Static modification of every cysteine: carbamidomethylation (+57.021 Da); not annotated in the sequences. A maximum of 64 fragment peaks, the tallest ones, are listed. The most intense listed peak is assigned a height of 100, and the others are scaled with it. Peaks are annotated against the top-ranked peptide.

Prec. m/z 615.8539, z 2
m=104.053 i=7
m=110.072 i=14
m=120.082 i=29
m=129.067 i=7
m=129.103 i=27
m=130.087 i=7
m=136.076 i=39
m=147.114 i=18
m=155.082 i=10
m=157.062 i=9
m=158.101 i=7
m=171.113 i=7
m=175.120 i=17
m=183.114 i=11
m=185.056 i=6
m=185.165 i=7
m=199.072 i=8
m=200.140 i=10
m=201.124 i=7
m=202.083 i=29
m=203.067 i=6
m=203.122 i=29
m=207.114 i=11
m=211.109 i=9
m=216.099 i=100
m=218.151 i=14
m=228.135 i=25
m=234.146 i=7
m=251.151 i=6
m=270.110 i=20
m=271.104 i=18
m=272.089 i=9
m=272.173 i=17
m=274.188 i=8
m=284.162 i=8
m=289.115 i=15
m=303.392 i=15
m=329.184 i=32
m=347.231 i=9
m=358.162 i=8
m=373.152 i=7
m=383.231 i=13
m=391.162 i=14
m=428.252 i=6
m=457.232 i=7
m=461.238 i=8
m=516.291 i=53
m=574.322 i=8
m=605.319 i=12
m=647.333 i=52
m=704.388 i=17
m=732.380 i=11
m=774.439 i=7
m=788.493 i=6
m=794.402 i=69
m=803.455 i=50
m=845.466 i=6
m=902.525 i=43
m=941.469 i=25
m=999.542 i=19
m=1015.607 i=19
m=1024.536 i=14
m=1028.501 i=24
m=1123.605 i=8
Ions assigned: 216.099 -> b2; 803.455 -> y7; 902.525 -> y8; 329.184 -> b3; 129.103 -> y1-H2O; 1015.607 -> y9; 147.114 -> y1; 704.388 -> y6; 605.319 -> y5; 347.231 -> y3; 358.162 -> int(VEE); 199.072 -> b2-NH3; 130.087 -> y1-NH3; 234.146 -> y2; 457.232 -> int(VVEE); 428.252 -> b4
Shortlist:
  TNIVVVEELSK 99%
Explained intensity: 32%; Cleavages seen: 8 of 10; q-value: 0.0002; Neutral mass: 1229.693 Da

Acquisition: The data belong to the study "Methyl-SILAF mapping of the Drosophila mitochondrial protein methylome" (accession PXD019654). Sample source (organism): Drosophila melanogaster. Proteins were digested with trypsin. Which fragmentation method? HCD.